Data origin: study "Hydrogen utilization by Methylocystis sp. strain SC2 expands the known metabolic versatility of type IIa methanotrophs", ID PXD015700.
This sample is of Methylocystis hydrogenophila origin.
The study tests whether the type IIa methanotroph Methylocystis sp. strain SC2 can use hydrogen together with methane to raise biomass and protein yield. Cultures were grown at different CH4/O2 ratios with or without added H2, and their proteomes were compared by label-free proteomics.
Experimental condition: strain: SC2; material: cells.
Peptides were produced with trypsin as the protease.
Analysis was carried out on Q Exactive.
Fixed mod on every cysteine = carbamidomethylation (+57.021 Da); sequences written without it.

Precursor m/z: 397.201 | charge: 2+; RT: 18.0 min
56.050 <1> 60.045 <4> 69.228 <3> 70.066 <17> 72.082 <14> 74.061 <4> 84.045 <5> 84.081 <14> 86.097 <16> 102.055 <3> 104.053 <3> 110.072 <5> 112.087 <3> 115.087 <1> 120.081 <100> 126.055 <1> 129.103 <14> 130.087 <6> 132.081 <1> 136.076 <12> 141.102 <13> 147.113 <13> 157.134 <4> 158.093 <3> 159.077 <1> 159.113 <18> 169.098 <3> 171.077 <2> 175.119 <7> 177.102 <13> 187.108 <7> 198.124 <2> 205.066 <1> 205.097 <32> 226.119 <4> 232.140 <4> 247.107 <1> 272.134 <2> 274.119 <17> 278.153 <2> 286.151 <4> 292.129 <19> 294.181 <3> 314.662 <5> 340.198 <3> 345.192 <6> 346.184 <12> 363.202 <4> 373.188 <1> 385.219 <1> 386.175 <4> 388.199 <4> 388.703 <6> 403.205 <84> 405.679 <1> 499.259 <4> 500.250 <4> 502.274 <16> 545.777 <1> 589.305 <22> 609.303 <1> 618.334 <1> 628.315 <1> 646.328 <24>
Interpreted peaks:
| m/z | ion |
|---|---|
| 175.119 | y1 |
| 232.140 | y2 |
| 346.184 | y4 |
| 403.205 | y5 |
| 502.274 | y6 |
| 589.305 | y7 |
| 646.328 | y8 |
| 205.097 | b2 |
| 292.129 | b3 |
| 158.093 | y1-NH3 |
| 272.134 | y3-NH3 |
| 386.175 | y5-NH3 |
| 286.151 | y7-H2O^2+ |
| 628.315 | y8-H2O |
| 314.662 | y8-H2O^2+ |
| 274.119 | b3-H2O |
| 373.188 | b4-H2O |
| 177.102 | a2 |
| 388.199 | precursor-H2O^2+ |
| 159.113 | int. SV-CO |
| 169.098 | int. SV-H2O |
| 187.108 | int. SV |
| 60.045 | S immonium |
| 72.082 | V immonium |
| 112.087 | R-NH3 immonium |
| 120.081 | F immonium |
Match: FGSVGGGGR [firm, 99%]
Modified residues: none | Chemical formula: C33H52N12O11 | Theoretical neutral mass: 792.3879 Da | Intensity explained: 69% | Bonds covered: 7 of 8 | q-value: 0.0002 | Precursor neutral mass: 792.387 Da | Stretches of unproven order: none